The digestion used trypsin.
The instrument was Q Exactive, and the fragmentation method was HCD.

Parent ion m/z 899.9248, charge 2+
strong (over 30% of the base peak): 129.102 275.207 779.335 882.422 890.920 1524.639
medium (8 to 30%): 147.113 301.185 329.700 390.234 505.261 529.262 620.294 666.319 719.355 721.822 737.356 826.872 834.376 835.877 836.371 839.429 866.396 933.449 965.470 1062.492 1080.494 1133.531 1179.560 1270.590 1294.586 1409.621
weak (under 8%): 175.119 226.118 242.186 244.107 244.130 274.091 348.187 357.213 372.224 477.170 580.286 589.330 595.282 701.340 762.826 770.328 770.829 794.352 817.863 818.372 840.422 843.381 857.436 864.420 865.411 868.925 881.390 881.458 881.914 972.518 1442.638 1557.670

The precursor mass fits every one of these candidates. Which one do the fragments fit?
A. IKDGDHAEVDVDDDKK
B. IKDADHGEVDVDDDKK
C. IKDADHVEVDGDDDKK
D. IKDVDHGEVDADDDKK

A, i.e. IKDGDHAEVDVDDDKK.

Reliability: 0.99
Matched peaks: 129.102: y1-H2O | 147.113: y1 | 242.186: b2 | 244.130: KD internal | 275.207: y2 | 357.213: b3 | 372.224: y3-H2O | 390.234: y3 | 505.261: y4 | 529.262: b5 | 620.294: y5 | 666.319: b6 | 701.340: y6-H2O | 719.355: y6 | 721.822: y13++ | 737.356: b7 | 762.826: b14++ | 770.328: y14-H2O++ | 770.829: y14-NH3++ | 779.335: y14++ | 817.863: b15-H2O++ | 818.372: b15-H2O++ isotope | 826.872: b15++ | 834.376: y7 | 843.381: y15++ | 866.396: b8 | 890.920: prec-H2O++ | 933.449: y8 | 965.470: b9 | 1062.492: y9 | 1080.494: b10 | 1133.531: y10 | 1179.560: b11 | 1270.590: y11 | 1294.586: b12 | 1409.621: b13 | 1442.638: y13 | 1524.639: b14 | 1557.670: y14